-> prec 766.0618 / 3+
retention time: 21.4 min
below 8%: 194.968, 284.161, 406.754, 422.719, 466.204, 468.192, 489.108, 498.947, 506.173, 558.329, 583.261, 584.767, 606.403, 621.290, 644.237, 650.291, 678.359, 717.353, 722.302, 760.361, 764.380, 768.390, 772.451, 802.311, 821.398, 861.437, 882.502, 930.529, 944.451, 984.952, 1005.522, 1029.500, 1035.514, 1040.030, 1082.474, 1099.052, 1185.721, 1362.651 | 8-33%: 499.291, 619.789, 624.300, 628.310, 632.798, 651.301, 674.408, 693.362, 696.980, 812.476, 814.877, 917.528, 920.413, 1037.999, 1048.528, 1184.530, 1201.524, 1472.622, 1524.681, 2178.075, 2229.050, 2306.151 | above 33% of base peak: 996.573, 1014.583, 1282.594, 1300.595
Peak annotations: no assignments
Sequences that fit: unassigned

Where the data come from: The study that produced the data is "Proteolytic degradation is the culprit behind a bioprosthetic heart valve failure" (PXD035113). The sample under study is from Homo sapiens. Digestion was done with trypsin. The measurements were made on maXis.